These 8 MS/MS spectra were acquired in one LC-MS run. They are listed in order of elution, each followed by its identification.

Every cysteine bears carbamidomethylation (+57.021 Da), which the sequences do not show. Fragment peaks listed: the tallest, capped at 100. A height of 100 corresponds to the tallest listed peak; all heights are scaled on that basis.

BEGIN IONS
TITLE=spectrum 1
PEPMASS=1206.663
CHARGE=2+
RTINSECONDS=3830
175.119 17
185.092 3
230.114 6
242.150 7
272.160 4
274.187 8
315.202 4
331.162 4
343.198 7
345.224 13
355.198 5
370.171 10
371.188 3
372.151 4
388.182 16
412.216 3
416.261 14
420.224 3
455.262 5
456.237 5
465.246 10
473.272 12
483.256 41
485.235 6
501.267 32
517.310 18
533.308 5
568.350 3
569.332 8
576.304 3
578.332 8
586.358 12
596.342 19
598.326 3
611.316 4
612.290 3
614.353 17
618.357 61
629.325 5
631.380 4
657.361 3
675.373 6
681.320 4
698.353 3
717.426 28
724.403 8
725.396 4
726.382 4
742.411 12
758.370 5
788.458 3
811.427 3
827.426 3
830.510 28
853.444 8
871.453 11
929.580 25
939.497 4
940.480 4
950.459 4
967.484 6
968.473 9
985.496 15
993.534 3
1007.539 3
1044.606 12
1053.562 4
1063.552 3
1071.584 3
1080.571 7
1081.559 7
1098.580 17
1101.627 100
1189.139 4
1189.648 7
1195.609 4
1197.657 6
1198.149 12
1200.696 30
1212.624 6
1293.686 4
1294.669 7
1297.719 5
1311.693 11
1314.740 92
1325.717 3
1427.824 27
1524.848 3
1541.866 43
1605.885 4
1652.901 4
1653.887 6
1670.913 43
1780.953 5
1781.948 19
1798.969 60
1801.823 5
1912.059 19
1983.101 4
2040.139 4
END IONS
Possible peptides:
1. IGTTGAIQENINVGDVLVTTAAVR (confident, 99%)
Peak annotations:
ion	m/z
y(1)+	175.119
y(2)+	274.187
y(3)+	345.224
y(4)+	416.261
y(5)+	517.310
y(6)+	618.357
y(7)+	717.426
y(8)+	830.510
y(9)+	929.580
y(10)+	1044.606
y(11)+	1101.627
y(12)+	1200.696
y(13)+	1314.740
y(14)+	1427.824
y(15)+	1541.866
y(16)+	1670.913
y(17)+	1798.969
y(18)+	1912.059
y(19)+	1983.101
b(3)+	272.160
b(6)+	501.267
b(7)+	614.353
b(8)+	742.411
b(9)+	871.453
b(10)+	985.496
b(11)+	1098.580
b(12)+	1212.624
b(13)+	1311.693
y(13)-NH3+	1297.719
y(15)-NH3+	1524.848
y(16)-H2O+	1652.901
y(16)-NH3+	1653.887
y(17)-H2O+	1780.953
y(17)-NH3+	1781.948
b(4)-H2O+	355.198
b(5)-H2O+	412.216
b(6)-H2O+	483.256
b(7)-H2O+	596.342
b(8)-H2O+	724.403
b(9)-H2O+	853.444
b(10)-H2O+	967.484
b(10)-NH3+	968.473
b(11)-H2O+	1080.571
b(11)-NH3+	1081.559
b(13)-H2O+	1293.686
b(13)-NH3+	1294.669
a(6)+	473.272
a(7)+	586.358
precursor-H2O++	1197.657
precursor-NH3++	1198.149
TGA internal	230.114
IQ internal	242.150
TTGA internal	331.162
TGAI internal	343.198
IQE internal	371.188
QEN internal	372.151
IQEN internal	485.235
b(8)-H2O+ isotope	725.396

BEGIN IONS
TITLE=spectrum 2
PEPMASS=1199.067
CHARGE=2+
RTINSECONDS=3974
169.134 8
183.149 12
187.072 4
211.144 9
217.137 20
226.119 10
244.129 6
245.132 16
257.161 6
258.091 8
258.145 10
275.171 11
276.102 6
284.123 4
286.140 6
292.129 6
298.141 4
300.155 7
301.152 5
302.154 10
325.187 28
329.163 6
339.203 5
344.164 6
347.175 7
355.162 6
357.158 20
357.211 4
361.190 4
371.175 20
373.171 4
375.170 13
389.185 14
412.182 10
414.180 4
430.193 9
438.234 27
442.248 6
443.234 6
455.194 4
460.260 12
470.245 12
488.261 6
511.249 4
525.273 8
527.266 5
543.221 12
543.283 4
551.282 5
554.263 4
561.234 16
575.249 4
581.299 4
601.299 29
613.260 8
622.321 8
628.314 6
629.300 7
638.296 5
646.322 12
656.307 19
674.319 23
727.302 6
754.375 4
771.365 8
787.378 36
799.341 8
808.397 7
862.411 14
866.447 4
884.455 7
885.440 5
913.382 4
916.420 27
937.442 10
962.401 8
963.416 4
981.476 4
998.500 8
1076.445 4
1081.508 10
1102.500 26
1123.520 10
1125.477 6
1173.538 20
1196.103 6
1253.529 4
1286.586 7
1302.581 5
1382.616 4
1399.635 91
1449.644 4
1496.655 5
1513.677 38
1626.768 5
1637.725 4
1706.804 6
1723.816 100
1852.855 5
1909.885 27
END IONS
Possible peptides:
1. IMGSVGEPINPEAWEWYYQK (confident, 99%)
Peak annotations:
ion	m/z
y(2)+	275.171
y(3)+	438.234
y(4)+	601.299
y(5)+	787.378
y(6)+	916.420
y(7)+	1102.500
y(8)+	1173.538
y(9)+	1302.581
y(10)+	1399.635
y(11)+	1513.677
y(12)+	1626.768
y(13)+	1723.816
y(13)++	862.411
y(14)+	1852.855
y(15)+	1909.885
b(2)+	245.132
b(3)+	302.154
b(4)+	389.185
b(7)+	674.319
b(8)+	771.365
b(9)+	884.455
b(10)+	998.500
y(2)-H2O+	257.161
y(2)-NH3+	258.145
y(10)-NH3+	1382.616
y(11)-NH3+	1496.655
b(4)-H2O+	371.175
b(5)-H2O+	470.245
b(6)-H2O+	527.266
b(7)-H2O+	656.307
b(9)-H2O+	866.447
b(10)-NH3+	981.476
a(2)+	217.137
a(4)+	361.190
a(7)+	646.322
PI-CO internal	183.149
GE internal	187.072
PI internal	211.144
GSV-H2O internal	226.119
GSV internal	244.129
MGS-H2O internal	258.091
MGS internal	276.102
GEP internal	284.123
VGE internal	286.140
YQ internal	292.129
PEA internal	298.141
GSVG internal	301.152
PIN internal	325.187
SVGE internal	373.171
MGSV internal	375.170
NPEA internal	412.182
YYQ internal	455.194
PINPE internal	551.282
PEAWE internal	613.260
PINPEA internal	622.321
PEAWEW internal	799.341

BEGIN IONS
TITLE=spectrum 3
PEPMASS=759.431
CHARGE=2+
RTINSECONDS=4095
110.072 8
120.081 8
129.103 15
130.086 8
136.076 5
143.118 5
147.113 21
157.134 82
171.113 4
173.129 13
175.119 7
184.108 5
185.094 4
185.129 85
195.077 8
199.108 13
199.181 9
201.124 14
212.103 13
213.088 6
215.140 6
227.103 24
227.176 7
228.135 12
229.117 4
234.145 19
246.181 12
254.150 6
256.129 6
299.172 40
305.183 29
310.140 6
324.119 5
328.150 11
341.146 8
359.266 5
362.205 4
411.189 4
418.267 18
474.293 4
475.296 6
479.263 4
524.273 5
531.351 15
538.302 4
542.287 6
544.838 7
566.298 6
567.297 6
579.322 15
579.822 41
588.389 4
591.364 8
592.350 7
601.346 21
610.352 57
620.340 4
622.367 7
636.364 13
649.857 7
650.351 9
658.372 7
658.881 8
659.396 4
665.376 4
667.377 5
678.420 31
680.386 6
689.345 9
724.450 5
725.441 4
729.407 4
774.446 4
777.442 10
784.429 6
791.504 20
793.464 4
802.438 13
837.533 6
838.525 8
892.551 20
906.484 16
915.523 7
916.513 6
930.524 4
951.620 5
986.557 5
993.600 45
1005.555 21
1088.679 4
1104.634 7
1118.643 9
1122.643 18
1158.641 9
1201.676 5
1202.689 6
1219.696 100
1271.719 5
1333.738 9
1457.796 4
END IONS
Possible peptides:
1. ALNPETTLFLIASK (confident, 99%)
Peak annotations:
ion	m/z
y(1)+	147.113
y(2)+	234.145
y(3)+	305.183
y(4)+	418.267
y(5)+	531.351
y(6)+	678.420
y(7)+	791.504
y(8)+	892.551
y(9)+	993.600
y(10)+	1122.643
y(11)+	1219.696
y(11)++	610.352
y(12)+	1333.738
y(12)++	667.377
b(2)+	185.129
b(3)+	299.172
y(1)-H2O+	129.103
y(1)-NH3+	130.086
y(10)-H2O+	1104.634
y(11)-H2O+	1201.676
y(11)-H2O++	601.346
y(12)-H2O++	658.372
a(2)+	157.134
NP-CO internal	184.108
PE-CO internal	199.108
LI-CO internal	199.181
NP internal	212.103
TL internal	215.140
PE internal	227.103
LI internal	227.176
LN internal	228.135
PET-H2O internal	310.140
PET internal	328.150
NPE internal	341.146
TLF internal	362.205
TLFL internal	475.296
PETTL internal	542.287
PETTLF internal	689.345
F immonium	120.081
y(12)-H2O++ isotope	658.881
y(11)-H2O+ isotope	1202.689

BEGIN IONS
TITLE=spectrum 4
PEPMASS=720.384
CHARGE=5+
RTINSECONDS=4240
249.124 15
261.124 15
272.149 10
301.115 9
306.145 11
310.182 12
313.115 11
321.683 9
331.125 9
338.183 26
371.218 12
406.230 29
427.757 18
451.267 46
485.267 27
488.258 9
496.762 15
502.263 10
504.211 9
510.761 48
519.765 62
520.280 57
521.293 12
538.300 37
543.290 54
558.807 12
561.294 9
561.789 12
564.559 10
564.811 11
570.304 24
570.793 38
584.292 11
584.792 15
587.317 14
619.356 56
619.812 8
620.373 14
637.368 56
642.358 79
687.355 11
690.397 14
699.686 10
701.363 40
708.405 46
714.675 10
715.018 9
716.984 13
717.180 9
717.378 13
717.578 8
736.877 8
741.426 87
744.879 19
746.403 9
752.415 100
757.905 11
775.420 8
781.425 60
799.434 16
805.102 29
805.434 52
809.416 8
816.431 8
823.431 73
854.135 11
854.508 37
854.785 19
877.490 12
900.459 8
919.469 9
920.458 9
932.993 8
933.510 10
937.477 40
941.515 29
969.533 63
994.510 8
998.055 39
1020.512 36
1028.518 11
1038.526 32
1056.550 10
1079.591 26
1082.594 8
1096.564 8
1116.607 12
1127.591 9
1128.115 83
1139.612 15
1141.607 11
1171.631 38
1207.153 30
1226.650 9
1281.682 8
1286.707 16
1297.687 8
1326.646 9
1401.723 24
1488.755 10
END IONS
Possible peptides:
1. HSIISVADNTFASPYLQRPVDLGFDIVVHSATK (probable, 90%)
Peak annotations:
ion	m/z
y(4)+	406.230
y(5)+	543.290
y(5)++	272.149
y(6)+	642.358
y(6)++	321.683
y(7)+	741.426
y(7)++	371.218
y(8)+	854.508
y(8)++	427.757
y(9)+	969.533
y(9)++	485.267
y(10)+	1116.607
y(10)++	558.807
y(11)++	587.317
y(12)+	1286.707
y(15)++	799.434
y(16)++	877.490
y(17)++	941.515
y(18)++	998.055
y(19)++	1079.591
y(20)++	1128.115
y(20)+++	752.415
y(21)++	1171.631
y(21)+++	781.425
y(22)++	1207.153
y(22)+++	805.102
y(23)+++	854.135
b(3)+	338.183
b(4)+	451.267
b(5)+	538.300
b(6)+	637.368
b(7)+	708.405
b(8)+	823.431
b(9)+	937.477
b(10)+	1038.526
b(10)++	519.765
y(17)-NH3++	932.993
b(6)-H2O+	619.356
b(7)-H2O+	690.397
b(9)-H2O+	919.469
b(9)-NH3+	920.458
b(10)-H2O+	1020.512
b(10)-H2O++	510.761
b(11)-H2O++	584.292
b(11)-NH3++	584.792
b(12)-H2O++	619.812
b(13)-NH3+	1326.646
precursor-NH3^5	716.984
TF internal	249.124
PY internal	261.124
ADN internal	301.115
FAS internal	306.145
DNT-H2O internal	313.115
DNT internal	331.125
PYLQ internal	502.263
precursor-NH3^5 isotope	717.180
precursor-NH3^5 2nd isotope	717.378
precursor-NH3^5 3rd isotope	717.578
y(22)+++ isotope	805.434
y(17)-NH3++ isotope	933.510

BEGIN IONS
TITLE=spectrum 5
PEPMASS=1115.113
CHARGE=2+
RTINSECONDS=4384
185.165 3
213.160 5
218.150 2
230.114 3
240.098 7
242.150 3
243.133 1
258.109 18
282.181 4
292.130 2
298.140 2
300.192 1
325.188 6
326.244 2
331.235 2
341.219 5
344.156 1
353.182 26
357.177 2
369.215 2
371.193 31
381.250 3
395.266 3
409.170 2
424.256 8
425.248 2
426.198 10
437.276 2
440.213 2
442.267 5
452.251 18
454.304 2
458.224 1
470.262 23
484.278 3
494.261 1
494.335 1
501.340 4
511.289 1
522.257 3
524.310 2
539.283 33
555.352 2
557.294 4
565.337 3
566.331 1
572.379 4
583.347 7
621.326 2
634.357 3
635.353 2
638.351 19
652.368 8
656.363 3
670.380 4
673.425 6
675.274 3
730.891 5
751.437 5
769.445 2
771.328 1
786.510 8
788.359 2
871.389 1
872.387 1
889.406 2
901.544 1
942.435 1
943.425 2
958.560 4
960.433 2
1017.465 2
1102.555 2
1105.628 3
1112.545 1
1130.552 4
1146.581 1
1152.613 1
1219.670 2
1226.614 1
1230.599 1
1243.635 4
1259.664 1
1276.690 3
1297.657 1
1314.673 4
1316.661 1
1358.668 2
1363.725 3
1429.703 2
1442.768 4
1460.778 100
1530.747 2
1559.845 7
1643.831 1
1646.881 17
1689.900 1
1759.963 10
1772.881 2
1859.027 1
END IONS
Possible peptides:
1. EQLVISVPSGNFGDLTAGLLAK (confident, 99%)
Peak annotations:
ion	m/z
y(2)+	218.150
y(3)+	331.235
y(5)+	501.340
y(6)+	572.379
y(7)+	673.425
y(8)+	786.510
y(9)+	901.544
y(10)+	958.560
y(11)+	1105.628
y(12)+	1219.670
y(13)+	1276.690
y(14)+	1363.725
y(15)+	1460.778
y(15)++	730.891
y(16)+	1559.845
y(17)+	1646.881
y(18)+	1759.963
y(19)+	1859.027
b(2)+	258.109
b(3)+	371.193
b(4)+	470.262
b(5)+	583.347
b(6)+	670.380
b(7)+	769.445
y(6)-NH3+	555.352
y(13)-NH3+	1259.664
y(15)-H2O+	1442.768
b(2)-H2O+	240.098
b(3)-H2O+	353.182
b(4)-H2O+	452.251
b(5)-H2O+	565.337
b(6)-H2O+	652.368
b(7)-H2O+	751.437
a(2)+	230.114
a(4)+	442.267
LV-CO internal	185.165
LV internal	213.160
QL internal	242.150
VIS-H2O internal	282.181
VIS internal	300.192
LVI internal	326.244
QLV internal	341.219
QLVI internal	454.304
b(5)-H2O+ isotope	566.331

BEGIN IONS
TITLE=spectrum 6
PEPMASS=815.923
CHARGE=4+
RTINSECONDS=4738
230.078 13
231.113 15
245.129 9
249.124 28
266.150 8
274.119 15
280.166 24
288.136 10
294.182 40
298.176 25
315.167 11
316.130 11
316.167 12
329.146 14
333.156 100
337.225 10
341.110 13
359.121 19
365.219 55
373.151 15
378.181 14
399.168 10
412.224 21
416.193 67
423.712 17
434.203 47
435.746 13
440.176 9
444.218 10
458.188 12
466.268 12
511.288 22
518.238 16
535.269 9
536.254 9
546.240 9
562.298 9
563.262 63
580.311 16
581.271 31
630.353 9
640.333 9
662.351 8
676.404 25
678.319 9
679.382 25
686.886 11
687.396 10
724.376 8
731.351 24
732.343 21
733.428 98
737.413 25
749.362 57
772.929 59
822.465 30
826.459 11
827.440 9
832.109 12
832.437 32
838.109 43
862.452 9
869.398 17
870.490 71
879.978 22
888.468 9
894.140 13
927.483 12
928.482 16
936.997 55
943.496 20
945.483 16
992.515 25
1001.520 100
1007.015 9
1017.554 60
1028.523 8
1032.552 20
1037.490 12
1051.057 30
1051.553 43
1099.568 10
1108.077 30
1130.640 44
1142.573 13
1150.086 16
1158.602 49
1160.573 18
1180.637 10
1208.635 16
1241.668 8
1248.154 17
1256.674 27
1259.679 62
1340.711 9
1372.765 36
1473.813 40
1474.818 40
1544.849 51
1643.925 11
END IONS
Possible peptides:
1. NAFTFPAPVTNVENDVATLELFHGPTLAFK (confident, 99%)
Peak annotations:
ion	m/z
y(2)+	294.182
y(3)+	365.219
y(6)+	676.404
y(7)+	733.428
y(8)+	870.490
y(8)++	435.746
y(9)+	1017.554
y(10)+	1130.640
y(12)+	1372.765
y(12)++	686.886
y(13)+	1473.813
y(13)++	737.413
y(14)+	1544.849
y(14)++	772.929
y(15)+	1643.925
y(15)++	822.465
y(16)++	879.978
y(17)++	936.997
y(18)++	1001.520
y(19)++	1051.057
y(20)++	1108.077
y(21)++	1158.602
y(23)++	1256.674
y(23)+++	838.109
y(25)++	1340.711
y(25)+++	894.140
b(3)+	333.156
b(4)+	434.203
b(5)+	581.271
b(6)+	678.319
b(7)+	749.362
b(9)+	945.483
b(11)+	1160.573
y(18)-H2O++	992.515
y(20)-NH3++	1099.568
y(21)-NH3++	1150.086
y(23)-NH3++	1248.154
b(3)-NH3+	316.130
b(4)-H2O+	416.193
b(5)-H2O+	563.262
b(7)-H2O+	731.351
b(7)-NH3+	732.343
b(9)-H2O+	927.483
b(10)-H2O+	1028.523
b(11)-H2O+	1142.573
ND internal	230.078
FT-H2O internal	231.113
FP internal	245.129
FT internal	249.124
PAP internal	266.150
PVT-H2O internal	280.166
PVT internal	298.176
VTN internal	315.167
FPA internal	316.167
NDV internal	329.146
END-H2O internal	341.110
END internal	359.121
PVTN internal	412.224
VEND internal	458.188
PAPVT internal	466.268
PVTNV internal	511.288
PAPVTN internal	580.311
PVTNVE internal	640.333
y(12)++ isotope	687.396
y(19)++ isotope	1051.553
y(13)+ isotope	1474.818

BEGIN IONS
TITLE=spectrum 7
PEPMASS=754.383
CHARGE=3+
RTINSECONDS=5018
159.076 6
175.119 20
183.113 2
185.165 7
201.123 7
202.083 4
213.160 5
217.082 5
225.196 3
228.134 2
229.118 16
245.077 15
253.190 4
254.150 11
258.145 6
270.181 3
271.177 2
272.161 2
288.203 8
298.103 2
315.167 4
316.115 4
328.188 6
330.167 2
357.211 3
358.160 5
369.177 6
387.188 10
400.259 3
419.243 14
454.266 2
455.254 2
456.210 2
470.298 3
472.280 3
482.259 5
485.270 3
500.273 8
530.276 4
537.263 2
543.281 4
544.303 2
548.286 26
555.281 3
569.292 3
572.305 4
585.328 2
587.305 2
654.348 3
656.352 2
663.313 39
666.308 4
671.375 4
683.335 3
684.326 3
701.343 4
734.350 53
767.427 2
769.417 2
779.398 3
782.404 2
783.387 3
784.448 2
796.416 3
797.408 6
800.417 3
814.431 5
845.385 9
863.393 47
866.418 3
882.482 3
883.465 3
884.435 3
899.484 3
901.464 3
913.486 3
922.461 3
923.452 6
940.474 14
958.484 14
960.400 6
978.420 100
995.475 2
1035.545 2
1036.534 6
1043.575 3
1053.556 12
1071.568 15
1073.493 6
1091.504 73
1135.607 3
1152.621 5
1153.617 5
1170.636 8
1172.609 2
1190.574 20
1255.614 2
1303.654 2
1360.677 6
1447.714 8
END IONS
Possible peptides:
1. GTLDLSNLSGLVLDEADEMLR (confident, 99%)
Peak annotations:
ion	m/z
y(1)+	175.119
y(2)+	288.203
y(3)+	419.243
y(4)+	548.286
y(5)+	663.313
y(6)+	734.350
y(7)+	863.393
y(8)+	978.420
y(9)+	1091.504
y(10)+	1190.574
y(11)+	1303.654
y(12)+	1360.677
y(13)+	1447.714
b(2)+	159.076
b(3)+	272.161
b(4)+	387.188
b(5)+	500.273
b(6)+	587.305
b(7)+	701.343
b(8)+	814.431
b(9)+	901.464
b(10)+	958.484
b(11)+	1071.568
b(12)+	1170.636
y(2)-NH3+	271.177
y(4)-H2O+	530.276
y(7)-H2O+	845.385
y(9)-H2O+	1073.493
b(3)-H2O+	254.150
b(4)-H2O+	369.177
b(5)-H2O+	482.259
b(6)-H2O+	569.292
b(7)-H2O+	683.335
b(7)-NH3+	684.326
b(8)-H2O+	796.416
b(8)-NH3+	797.408
b(9)-NH3+	884.435
b(10)-H2O+	940.474
b(11)-H2O+	1053.556
b(12)-H2O+	1152.621
b(12)-NH3+	1153.617
a(5)+	472.280
a(11)+	1043.575
LS-H2O internal	183.113
LV-CO internal	185.165
LS internal	201.123
SN internal	202.083
LV internal	213.160
DE-CO internal	217.082
NL internal	228.134
LD internal	229.118
DE internal	245.077
LSG internal	258.145
GLV internal	270.181
DEA-H2O internal	298.103
LSN internal	315.167
DEA internal	316.115
VLD internal	328.188
TLD internal	330.167
SGLV internal	357.211
LDE internal	358.160

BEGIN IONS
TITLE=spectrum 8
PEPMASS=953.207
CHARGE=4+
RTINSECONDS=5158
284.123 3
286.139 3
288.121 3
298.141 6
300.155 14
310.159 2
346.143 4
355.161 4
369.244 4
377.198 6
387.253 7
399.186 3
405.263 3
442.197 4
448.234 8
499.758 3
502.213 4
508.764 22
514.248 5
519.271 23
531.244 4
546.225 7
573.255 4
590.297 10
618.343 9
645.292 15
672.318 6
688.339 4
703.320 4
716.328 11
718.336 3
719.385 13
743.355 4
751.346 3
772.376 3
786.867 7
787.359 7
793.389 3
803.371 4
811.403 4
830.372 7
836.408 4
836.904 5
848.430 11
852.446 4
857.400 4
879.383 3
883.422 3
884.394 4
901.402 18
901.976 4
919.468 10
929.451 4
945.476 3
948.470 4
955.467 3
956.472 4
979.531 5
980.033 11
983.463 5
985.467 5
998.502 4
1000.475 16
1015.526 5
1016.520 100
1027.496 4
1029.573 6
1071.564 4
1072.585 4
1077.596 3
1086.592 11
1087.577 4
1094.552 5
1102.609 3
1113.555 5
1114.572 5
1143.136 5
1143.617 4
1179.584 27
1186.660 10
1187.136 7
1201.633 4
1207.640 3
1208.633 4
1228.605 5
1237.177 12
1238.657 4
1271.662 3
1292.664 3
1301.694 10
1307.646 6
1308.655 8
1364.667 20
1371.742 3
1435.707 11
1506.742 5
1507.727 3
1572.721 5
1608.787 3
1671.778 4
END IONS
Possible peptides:
1. AEVMDVANAVLDGTDAVMLSAETAAGQYPAETVAAMAR (confident, 99%)
Peak annotations:
ion	m/z
y(3)+	377.198
y(4)+	448.234
y(5)+	519.271
y(6)+	618.343
y(7)+	719.385
y(8)+	848.430
y(9)+	919.468
y(10)+	1016.520
y(10)++	508.764
y(11)+	1179.584
y(11)++	590.297
y(12)+	1307.646
y(13)+	1364.667
y(14)+	1435.707
y(15)+	1506.742
b(3)+	300.155
b(5)+	546.225
b(6)+	645.292
b(7)+	716.328
b(8)+	830.372
b(9)+	901.402
b(10)+	1000.475
b(11)+	1113.555
b(12)+	1228.605
b(16)+	1572.721
b(17)+	1671.778
y(10)-H2O+	998.502
y(10)-H2O++	499.758
b(9)-NH3+	884.394
b(10)-NH3+	983.463
a(7)+	688.339
DVA internal	286.139
TDA internal	288.121
PAE internal	298.141
VMD internal	346.143
PAET internal	399.186
b(11)+ isotope	1114.572
y(12)+ isotope	1308.655
y(15)+ isotope	1507.727

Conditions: Source species: Photorhabdus laumondii. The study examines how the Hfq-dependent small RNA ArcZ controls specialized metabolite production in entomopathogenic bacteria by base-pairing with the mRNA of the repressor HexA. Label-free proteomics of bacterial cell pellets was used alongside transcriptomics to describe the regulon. Protein digestion was performed with trypsin. Instrument: Q Exactive.